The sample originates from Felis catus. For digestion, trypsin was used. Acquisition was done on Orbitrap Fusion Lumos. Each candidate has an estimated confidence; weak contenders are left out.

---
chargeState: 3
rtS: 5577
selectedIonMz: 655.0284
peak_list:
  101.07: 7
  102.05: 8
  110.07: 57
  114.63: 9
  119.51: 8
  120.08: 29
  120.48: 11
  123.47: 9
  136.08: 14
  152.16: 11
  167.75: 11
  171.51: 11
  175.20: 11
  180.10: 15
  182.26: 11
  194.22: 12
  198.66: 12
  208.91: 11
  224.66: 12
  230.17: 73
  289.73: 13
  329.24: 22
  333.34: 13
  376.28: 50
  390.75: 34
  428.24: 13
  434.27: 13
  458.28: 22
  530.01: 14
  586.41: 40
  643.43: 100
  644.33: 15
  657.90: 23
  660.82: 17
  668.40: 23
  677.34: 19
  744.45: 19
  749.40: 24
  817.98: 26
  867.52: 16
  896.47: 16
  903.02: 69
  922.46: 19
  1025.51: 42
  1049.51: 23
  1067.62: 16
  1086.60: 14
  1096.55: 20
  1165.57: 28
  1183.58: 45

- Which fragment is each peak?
  y1 +K[TMT6plex] = 376.28, y3 +PI = 586.41, y4 +G = 643.43, y5++ +H = 390.75, y6++ +S = 434.27, b1 +[TMT6plex]-V = 329.24, b2 +E = 458.28, b5 +FSG = 749.40, b6 +F = 896.47, b7 +E = 1025.51, b8 +A = 1096.55, b9 +S = 1183.58, b10++ +H = 660.82, b9-H2O = 1165.57, Imm-E = 102.05, Imm-H = 110.07, Imm-F = 120.08, tag ion = 230.17

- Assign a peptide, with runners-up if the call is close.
  [TMT6plex]-VEFSGFEASHGPIK[TMT6plex] 99%

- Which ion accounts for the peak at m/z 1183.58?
  For m/z 1183.58, the assignment is b9: the first 9 residues (VEFSGFEAS), charge 1+.

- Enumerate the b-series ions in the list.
  b1, b2, b5, b6, b7, b8, b9 and b10.